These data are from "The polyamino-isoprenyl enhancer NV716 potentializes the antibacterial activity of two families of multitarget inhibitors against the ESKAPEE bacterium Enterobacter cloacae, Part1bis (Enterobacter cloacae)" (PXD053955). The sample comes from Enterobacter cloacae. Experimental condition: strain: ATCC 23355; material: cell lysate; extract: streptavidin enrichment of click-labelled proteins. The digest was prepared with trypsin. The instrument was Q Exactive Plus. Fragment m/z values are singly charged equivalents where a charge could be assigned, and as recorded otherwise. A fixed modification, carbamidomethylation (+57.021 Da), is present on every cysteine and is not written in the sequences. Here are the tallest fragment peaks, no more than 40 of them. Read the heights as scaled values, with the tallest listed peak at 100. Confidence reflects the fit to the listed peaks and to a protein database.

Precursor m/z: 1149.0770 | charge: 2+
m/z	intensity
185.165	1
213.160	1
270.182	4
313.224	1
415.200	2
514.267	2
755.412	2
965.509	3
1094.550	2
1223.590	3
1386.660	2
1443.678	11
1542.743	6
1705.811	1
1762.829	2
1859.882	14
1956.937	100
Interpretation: LVGAPPGYVGYEEGGYLTEAVR
Est. probability: 0.99
Chemical formula: C105H157N25O33; Theoretical neutral mass: 2296.1376 Da; Precursor mass error: +0.8 ppm; Backbone bonds with an ion: 12 of 21; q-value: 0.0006; Neutral mass: 2296.139 Da
Interpreted peaks:
185.165 a2
213.160 b2
270.182 b3
415.200 internal-PPGY
514.267 internal-PPGYV
755.412 b8
965.509 y9
1094.550 y10
1223.590 y11
1386.660 y12
1443.678 y13
1542.743 y14
1705.811 y15
1762.829 y16
1859.882 y17
1956.937 y18